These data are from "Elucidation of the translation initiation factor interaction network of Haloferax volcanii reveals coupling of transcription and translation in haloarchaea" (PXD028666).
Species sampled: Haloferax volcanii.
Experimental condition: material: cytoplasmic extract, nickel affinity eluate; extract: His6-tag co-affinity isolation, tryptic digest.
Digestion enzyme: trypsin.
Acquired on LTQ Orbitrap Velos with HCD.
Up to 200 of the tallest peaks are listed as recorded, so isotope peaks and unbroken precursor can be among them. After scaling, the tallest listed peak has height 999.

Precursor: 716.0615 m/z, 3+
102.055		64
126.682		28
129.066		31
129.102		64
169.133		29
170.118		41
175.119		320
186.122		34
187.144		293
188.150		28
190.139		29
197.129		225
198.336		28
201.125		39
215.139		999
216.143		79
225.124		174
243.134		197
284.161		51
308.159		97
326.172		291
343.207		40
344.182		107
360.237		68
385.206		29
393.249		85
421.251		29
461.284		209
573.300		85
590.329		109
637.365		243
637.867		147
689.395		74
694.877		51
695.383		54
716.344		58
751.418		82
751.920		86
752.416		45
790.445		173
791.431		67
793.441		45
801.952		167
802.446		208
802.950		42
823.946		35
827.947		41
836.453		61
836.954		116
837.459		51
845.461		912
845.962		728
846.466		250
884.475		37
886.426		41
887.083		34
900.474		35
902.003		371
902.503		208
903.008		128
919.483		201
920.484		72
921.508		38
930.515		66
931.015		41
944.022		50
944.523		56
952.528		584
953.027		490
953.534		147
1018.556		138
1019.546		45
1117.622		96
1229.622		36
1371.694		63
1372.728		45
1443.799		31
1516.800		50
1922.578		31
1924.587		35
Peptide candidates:
* ELTLSTIDRVVETVETGKR (99%)
Theoretical neutral mass: 2145.1641 Da; Explained intensity: 80%; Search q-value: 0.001; Observed mass: 2145.163 Da
Fragment matches: 102.06 a1, 175.12 y1, 186.12 internal GK, 201.13 internal LS, 215.14 a2, 216.14 a2 iso1, 225.12 b2-H2O, 243.13 b2, 326.17 b3-H2O, 343.21 y3-NH3, 344.18 b3, 360.24 y3, 461.28 y4, 573.30 y5-NH3, 590.33 y5, 637.37 y11++, 637.87 y11++ iso1, 689.40 y6, 694.88 y12++, 695.38 y12++ iso1, 751.42 y13++, 751.92 y13++ iso1, 752.42 y13++ iso2, 790.45 y7, 801.95 y14++, 836.45 y15-H2O++, 836.95 y15-NH3++, 837.46 y15-NH3++ iso1, 845.46 y15++, 845.96 y15++ iso1, 846.47 y15++ iso2, 902.00 y16++, 902.50 y16++ iso1, 903.01 y16++ iso2, 919.48 y8, 920.48 y8 iso1, 944.02 y17-NH3++, 944.52 y17-NH3++ iso1, 952.53 y17++, 953.03 y17++ iso1, 953.53 y17++ iso2, 1018.56 y9, 1117.62 y10